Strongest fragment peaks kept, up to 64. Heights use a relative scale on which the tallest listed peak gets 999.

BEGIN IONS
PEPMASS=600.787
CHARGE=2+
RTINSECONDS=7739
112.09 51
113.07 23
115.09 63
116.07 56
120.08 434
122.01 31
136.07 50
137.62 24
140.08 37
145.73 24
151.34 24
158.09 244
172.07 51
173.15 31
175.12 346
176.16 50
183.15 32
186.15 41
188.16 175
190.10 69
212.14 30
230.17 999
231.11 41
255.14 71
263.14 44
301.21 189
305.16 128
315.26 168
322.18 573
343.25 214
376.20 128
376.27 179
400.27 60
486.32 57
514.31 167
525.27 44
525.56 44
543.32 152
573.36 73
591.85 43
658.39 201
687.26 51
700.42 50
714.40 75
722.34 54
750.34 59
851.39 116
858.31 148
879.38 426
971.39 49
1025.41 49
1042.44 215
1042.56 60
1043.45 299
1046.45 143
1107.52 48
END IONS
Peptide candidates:
- (tmt)-LGNSC(mmts)EFR - almost certain
Modified residues: a TMT 6/10/11-plex tag on the N-terminus and methylthio (MMTS) blocking on C5
Elemental formula: C47[13C]4H82N13[15N]O15S2
Theoretical neutral mass: 1199.5630 Da
Bond coverage: 6 of 7
Measured neutral mass: 1199.559 Da
Order not fixed by the main ion series: S4-C5
Ions assigned: 112.09 (imm. R-NH3), 120.08 (imm. F), 158.09 (y(1)-NH3+), 172.07 (int GN), 175.12 (y(1)+), 230.17 (cleaved tag), 305.16 (y(2)-NH3+), 315.26 (a(1)+), 322.18 (y(2)+), 343.25 (b(1)+), 400.27 (b(2)+), 486.32 (a(3)+), 514.31 (b(3)+), 687.26 (y(5)+), 722.34 (a(5)+), 750.34 (b(5)+), 851.39 (a(6)+), 858.31 (y(7)+), 879.38 (b(6)+)

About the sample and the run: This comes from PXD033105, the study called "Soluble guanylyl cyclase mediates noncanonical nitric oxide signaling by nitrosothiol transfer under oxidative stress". The study covers Mus musculus and Rattus norvegicus. The proteins were cleaved with trypsin. Instrument = Q Exactive HF.